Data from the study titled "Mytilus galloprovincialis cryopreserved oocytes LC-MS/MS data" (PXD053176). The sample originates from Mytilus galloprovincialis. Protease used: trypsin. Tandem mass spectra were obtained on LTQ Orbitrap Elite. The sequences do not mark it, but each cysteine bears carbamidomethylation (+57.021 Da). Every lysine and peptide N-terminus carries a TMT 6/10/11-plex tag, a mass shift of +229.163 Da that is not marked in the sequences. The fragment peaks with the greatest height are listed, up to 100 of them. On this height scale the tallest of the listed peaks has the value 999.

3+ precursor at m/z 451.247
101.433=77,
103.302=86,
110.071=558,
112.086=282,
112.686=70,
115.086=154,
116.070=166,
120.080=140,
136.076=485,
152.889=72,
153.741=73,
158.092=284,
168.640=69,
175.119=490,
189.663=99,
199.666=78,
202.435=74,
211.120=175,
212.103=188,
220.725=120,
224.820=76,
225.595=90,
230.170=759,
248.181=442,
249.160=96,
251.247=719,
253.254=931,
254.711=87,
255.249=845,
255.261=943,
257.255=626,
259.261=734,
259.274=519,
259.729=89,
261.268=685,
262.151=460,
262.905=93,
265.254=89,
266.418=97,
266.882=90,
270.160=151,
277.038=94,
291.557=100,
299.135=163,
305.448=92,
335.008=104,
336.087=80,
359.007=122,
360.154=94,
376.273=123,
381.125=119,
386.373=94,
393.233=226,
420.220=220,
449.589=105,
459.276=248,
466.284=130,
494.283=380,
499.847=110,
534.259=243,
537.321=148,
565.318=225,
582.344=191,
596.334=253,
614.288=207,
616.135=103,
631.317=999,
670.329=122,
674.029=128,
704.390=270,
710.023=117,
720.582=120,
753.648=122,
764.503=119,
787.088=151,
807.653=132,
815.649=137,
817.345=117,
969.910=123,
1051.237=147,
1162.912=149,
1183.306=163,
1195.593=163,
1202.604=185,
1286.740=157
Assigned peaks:
ion	m/z
y1	175.119
y4	420.220
y5	534.259
y6	631.317
b1	393.233
b2	494.283
b3	565.318
y1-NH3	158.092
y6-NH3	614.288
b4-NH3	704.390
a2	466.284
a3	537.321
internal PNS	299.135
internal NSTG	360.154
imm(R-NH3)	112.086
imm(Y)	136.076
tag ion	230.170
Possible identities:
1. YTARPNSTGR (99%)
Modified residues: only the fixed ones
Elemental formula: C54[13C]4H95N18[15N]O18
Matched intensity: 28%
Backbone bonds with an ion: 7 of 9
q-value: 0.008
Source protein: 2-hydroxyacyl-CoA lyase 1 (MGAL_10B080519, A0A8B6GF16)
Protein positions: 131-140
Organism: Mytilus galloprovincialis
Order taken from the database: S7-G9